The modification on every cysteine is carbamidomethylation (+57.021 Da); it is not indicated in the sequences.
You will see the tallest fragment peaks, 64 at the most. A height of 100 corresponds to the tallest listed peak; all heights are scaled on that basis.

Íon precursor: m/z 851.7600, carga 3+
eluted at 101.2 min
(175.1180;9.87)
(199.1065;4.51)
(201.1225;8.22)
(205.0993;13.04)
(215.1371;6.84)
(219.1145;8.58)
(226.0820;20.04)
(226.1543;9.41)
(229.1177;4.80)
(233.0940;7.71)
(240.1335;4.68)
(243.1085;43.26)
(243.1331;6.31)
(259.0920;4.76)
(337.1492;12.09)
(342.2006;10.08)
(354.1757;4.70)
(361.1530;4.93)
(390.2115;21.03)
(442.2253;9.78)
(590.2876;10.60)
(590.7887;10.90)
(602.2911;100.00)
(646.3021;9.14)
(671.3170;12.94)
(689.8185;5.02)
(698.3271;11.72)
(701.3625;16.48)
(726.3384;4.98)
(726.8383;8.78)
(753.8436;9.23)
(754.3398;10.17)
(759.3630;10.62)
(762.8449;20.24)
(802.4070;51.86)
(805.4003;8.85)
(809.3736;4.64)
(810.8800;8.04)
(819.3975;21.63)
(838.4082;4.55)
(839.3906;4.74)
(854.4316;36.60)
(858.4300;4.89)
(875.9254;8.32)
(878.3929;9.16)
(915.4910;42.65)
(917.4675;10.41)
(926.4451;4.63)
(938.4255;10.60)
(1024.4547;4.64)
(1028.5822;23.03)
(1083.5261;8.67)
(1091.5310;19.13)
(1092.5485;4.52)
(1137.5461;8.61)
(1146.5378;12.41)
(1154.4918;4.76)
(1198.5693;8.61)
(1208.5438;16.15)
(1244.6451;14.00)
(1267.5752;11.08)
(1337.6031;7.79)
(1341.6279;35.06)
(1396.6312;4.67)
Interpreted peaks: [(201.1225, "int. TV"), (215.1371, "int. LT"), (226.0820, "b_2-NH3"), (226.1543, "int. KP"), (243.1085, "b_2"), (243.1331, "int. EL"), (354.1757, "b_3-NH3"), (390.2115, "y_3"), (590.2876, "b_10^2+"), (590.7887, "b_10^2+ iso1"), (602.2911, "y_5"), (646.3021, "b_11-NH3^2+"), (689.8185, "b_12-NH3^2+"), (698.3271, "b_12^2+"), (701.3625, "y_6"), (753.8436, "b_13-H2O^2+"), (754.3398, "b_13-NH3^2+"), (762.8449, "b_13^2+"), (802.4070, "y_7"), (810.8800, "b_14-NH3^2+"), (819.3975, "b_14^2+"), (875.9254, "b_15^2+"), (915.4910, "y_8"), (926.4451, "b_16^2+"), (1028.5822, "y_9"), (1091.5310, "y_19^2+"), (1244.6451, "y_11")]
Proposed sequence: NQKPKPENQDESELLTVPDGWK as its M+1 isotope
Assignment confidence: highly likely, 90%
Chemical formula: C111H174N30O39
Intensity explained: 59%
Bonds covered: 11 of 21
From protein: KRR1 small subunit processome component homolog (KRR1, Q13601)
Location: 20-41
Measured neutral mass: 2552.258 Da (M+1 peak)
Residues whose order the peaks leave open: N1-Q2, P4-D10, P18-D19, G20-K22

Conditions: Organism: Homo sapiens. Protein cleavage by trypsin. Ions fragmented via HCD.